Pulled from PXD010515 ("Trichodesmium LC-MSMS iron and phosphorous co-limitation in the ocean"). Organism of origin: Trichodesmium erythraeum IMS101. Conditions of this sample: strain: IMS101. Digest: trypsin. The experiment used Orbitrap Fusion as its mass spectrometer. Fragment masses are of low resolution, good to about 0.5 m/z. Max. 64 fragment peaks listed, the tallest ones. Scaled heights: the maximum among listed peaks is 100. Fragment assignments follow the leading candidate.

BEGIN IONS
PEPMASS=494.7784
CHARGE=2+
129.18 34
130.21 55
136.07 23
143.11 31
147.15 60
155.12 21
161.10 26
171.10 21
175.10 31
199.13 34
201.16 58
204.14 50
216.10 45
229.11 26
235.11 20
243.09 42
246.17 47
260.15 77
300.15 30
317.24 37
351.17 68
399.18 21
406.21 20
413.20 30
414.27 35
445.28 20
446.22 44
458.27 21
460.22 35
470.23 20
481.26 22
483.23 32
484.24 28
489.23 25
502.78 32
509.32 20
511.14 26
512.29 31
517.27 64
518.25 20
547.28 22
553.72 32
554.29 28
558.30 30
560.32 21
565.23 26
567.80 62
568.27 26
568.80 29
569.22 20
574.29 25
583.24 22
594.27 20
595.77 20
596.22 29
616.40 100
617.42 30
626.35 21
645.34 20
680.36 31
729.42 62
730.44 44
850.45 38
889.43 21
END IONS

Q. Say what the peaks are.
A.
y1 +K	147.15
y3 +VA	317.24
y4 +E	446.22
y5 +A	517.27
y6 +V	616.40
y7 +I	729.42
y8 +C[+57.0215]	889.43
y8²⁺	445.28
b2 +VC[+57.0215]	260.15
y5 M+1	518.25
y6 M+1	617.42

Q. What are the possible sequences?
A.
1. VC[+57.0215]IVAEVAK [98%]

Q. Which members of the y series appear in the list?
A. y1, y3, y4, y5, y6, y7 and y8.